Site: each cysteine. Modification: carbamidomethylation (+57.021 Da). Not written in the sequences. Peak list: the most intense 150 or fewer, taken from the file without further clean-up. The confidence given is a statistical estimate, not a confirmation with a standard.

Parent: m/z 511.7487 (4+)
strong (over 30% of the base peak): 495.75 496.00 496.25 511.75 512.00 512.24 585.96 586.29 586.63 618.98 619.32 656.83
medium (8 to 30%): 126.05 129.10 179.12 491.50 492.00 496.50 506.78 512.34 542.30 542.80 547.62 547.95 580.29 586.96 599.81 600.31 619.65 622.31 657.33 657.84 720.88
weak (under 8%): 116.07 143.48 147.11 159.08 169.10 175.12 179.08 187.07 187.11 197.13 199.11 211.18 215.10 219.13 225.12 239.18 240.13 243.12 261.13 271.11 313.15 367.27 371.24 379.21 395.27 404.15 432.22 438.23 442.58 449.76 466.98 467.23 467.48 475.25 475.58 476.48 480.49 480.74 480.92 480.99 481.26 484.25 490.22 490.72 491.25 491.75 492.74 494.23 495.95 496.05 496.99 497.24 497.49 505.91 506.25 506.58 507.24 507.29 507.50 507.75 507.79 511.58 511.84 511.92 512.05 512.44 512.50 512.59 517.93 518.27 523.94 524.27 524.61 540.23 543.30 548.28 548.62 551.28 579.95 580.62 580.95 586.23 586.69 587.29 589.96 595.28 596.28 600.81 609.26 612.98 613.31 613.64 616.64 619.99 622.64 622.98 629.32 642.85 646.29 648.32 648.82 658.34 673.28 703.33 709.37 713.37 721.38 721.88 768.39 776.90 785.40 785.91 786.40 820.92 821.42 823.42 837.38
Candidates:
1. (ac)-M(ox)VDAEKNDANIREEPVR, probability 0.80
2. another sequence or form, probability 0.20
Precursor neutral mass: 2042.966 Da
Labelled peaks: 175.12 = y1 | 371.24 = y3 | 629.32 = y5 | 449.76 = y7²⁺ | 506.78 = y8²⁺ | 542.30 = y9²⁺ | 599.81 = y10²⁺ | 656.83 = y11²⁺ | 438.23 = y11³⁺ | 720.88 = y12²⁺ | 480.92 = y12³⁺ | 785.40 = y13²⁺ | 523.94 = y13³⁺ | 820.92 = y14²⁺ | 547.62 = y14³⁺ | 585.96 = y15³⁺ | 618.98 = y16³⁺ | 404.15 = b3 | 837.38 = b14²⁺ | 648.32 = y11-NH3²⁺ | 225.12 = b2-CH4SO | 271.11 = b2-H2O | 540.23 = b5-CH4SO | 261.13 = a2 | 495.75 = prec-CH4SO⁴⁺ | 507.50 = prec-NH3⁴⁺ | 511.75 = prec⁴⁺ | 159.08 = internal-DA-CO | 187.07 = internal-DA | 187.11 = internal-VD-CO | 197.13 = internal-PV | 215.10 = internal-VD | 512.24 = internal-REEP | 481.26 = y12³⁺ 13C | 496.00 = prec-CH4SO⁴⁺ 13C | 496.25 = prec-CH4SO⁴⁺ 13C2 | 496.50 = prec-CH4SO⁴⁺ 13C3 | 507.75 = prec-NH3⁴⁺ 13C | 512.00 = prec⁴⁺ 13C | 524.27 = y13³⁺ 13C | 524.61 = y13³⁺ 13C2 | 542.80 = y9²⁺ 13C | 543.30 = y9²⁺ 13C2 | 547.95 = y14³⁺ 13C | 548.28 = y14³⁺ 13C2 | 548.62 = y14³⁺ 13C3 | 586.29 = y15³⁺ 13C | 586.63 = y15³⁺ 13C2 | 586.96 = y15³⁺ 13C3 | 600.31 = y10²⁺ 13C | 600.81 = y10²⁺ 13C2 | 619.32 = y16³⁺ 13C | 619.65 = y16³⁺ 13C2 | 619.99 = y16³⁺ 13C3 | 648.82 = y11-NH3²⁺ 13C | 657.33 = y11²⁺ 13C | 657.84 = y11²⁺ 13C2 | 658.34 = y11²⁺ 13C3 | 721.38 = y12²⁺ 13C | 721.88 = y12²⁺ 13C2 | 785.91 = y13²⁺ 13C | 786.40 = y13²⁺ 13C2 | 821.42 = y14²⁺ 13C

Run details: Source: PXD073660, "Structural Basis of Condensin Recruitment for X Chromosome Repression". Origin (species): Caenorhabditis elegans. The digestion used trypsin. For these measurements the instrument was Orbitrap Ascend.